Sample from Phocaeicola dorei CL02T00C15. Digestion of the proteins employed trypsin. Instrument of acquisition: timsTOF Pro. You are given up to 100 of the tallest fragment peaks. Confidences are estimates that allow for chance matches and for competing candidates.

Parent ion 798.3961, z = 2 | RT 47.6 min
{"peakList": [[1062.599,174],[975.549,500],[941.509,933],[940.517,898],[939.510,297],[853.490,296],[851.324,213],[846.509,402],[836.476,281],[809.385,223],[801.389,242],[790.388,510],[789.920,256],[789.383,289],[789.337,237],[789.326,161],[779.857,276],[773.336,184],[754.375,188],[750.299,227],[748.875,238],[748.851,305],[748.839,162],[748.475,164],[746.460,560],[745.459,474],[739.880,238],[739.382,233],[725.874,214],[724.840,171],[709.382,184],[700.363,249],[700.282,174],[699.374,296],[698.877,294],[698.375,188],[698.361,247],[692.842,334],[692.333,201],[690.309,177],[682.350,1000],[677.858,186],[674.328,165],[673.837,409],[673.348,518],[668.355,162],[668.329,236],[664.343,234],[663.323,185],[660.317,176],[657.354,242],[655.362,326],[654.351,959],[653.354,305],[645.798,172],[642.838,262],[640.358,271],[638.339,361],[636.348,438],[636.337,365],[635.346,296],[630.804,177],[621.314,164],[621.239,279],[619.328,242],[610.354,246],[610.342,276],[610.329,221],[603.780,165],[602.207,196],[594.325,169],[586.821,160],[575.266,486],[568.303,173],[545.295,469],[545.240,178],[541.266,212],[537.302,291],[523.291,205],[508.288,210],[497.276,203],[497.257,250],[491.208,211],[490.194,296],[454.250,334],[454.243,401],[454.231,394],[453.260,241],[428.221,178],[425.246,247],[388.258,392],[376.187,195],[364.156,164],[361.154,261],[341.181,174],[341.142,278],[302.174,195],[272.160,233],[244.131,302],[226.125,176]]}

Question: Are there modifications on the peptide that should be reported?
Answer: No modification to report.

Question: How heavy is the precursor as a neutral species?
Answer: Neutral mass = 2 × (m/z − 1.00728) = 1594.778 Da.

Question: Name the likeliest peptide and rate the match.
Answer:
1. TMQEMETPFIIAGK: 99%

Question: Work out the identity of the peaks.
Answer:
361.15,b3
388.26,y4
490.19,b4
621.24,b5
673.35,y12-H2O++
673.84,y12-NH3++
682.35,y12++
745.46,y7
789.38,precursor-H2O++
846.51,y8
851.32,b7
975.55,y9

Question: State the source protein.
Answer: Alkaline phosphatase (KSU80_20740, A0AB35CEJ7), residues 242 to 255 (other genes whose proteins hold it: 5).

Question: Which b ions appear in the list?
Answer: b3, b4, b5 and b7.

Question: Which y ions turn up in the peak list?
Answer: y4, y7, y8, y9 and y12.

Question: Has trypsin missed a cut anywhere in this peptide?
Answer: Missed sites: 0.